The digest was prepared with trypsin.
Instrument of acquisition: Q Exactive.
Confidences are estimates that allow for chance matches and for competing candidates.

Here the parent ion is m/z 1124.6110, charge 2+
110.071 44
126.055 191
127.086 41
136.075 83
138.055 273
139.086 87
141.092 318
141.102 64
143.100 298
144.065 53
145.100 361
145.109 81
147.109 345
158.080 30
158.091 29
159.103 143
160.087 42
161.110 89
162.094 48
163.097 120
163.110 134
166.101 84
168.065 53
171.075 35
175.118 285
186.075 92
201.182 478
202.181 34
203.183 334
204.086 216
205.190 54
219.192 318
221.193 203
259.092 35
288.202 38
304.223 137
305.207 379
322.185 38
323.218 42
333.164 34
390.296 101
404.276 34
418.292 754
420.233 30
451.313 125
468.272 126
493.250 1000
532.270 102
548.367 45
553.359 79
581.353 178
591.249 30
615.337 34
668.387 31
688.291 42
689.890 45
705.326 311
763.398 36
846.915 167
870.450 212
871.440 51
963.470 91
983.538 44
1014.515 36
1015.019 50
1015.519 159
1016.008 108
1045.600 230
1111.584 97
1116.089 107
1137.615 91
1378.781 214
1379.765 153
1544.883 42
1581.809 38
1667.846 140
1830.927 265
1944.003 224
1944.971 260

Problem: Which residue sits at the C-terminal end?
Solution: It is arginine (R).

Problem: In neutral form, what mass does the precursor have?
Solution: Computed: 2247.207 Da. Method: (m/z − 1.00728) × 2.

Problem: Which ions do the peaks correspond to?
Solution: 175.118 y1 | 322.185 y2 | 493.250 y4 | 705.326 y6 | 1137.615 y7 | 1378.781 y9 | 689.890 y9++ | 1667.846 y12 | 1830.927 y13 | 418.292 b1 | 581.353 b2 | 668.387 b3 | 870.450 b5 | 983.538 b6 | 1111.584 b7 | 158.091 y1-NH3 | 591.249 y5-NH3 | 688.291 y6-NH3 | 390.296 a1 | 553.359 a2 | 1116.089 precursor-NH3++ | 136.075 immonium Y

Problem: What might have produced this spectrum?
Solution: (itraq8)-IYSSDLQK(itraq8)PDGNFR
Match confidence: high

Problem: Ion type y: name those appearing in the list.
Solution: y1, y2, y4, y6, y7, y9, y12 and y13.

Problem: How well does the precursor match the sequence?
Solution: The calculated m/z equals 1124.6127; accordingly, the error equals -1.5 ppm.